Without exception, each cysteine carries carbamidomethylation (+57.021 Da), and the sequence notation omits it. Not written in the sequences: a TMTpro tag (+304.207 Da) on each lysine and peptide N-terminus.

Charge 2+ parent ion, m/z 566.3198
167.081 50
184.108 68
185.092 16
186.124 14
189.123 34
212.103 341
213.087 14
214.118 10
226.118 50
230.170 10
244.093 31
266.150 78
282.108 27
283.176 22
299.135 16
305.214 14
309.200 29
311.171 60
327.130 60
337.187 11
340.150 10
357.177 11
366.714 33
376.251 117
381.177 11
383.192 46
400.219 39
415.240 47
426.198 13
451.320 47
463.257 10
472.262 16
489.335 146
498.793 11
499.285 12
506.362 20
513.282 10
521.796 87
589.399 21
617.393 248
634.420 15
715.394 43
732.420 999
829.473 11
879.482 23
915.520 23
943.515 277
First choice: ALQDPNVA
ID confidence: high
Monoisotopic mass: 1130.6256 Da; Explained intensity: 80%; Bond coverage: 6 of 7; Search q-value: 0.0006; Species: Mus musculus; Precursor neutral mass: 1130.625 Da; Peptide ends: one end was not made by the enzyme; Residues whose order the peaks leave open: V7-A8
Peaks accounted for: y2 (189.123) | y4 (400.219) | b1 (376.251) | b2 (489.335) | b3 (617.393) | b4 (732.420) | b5 (829.473) | b6 (943.515) | y4-NH3 (383.192) | b4-NH3 (715.394) | a3 (589.399) | a6 (915.520) | PN-CO internal (184.108) | DP-CO internal (185.092) | NV-CO internal (186.124) | PN internal (212.103) | DP internal (213.087) | NV internal (214.118) | QD internal (244.093) | PNV internal (311.171) | DPN internal (327.130) | LQD internal (357.177) | DPNV internal (426.198) | whole tag (305.214)

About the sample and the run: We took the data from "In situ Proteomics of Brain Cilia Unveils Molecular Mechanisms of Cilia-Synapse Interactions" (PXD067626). The sample was obtained from Mus musculus. Recorded for this sample: extract: streptavidin-enriched biotinylated proteins; fraction: fraction 2. The protein sample was treated with trypsin for digestion. Note that fragmentation was by HCD.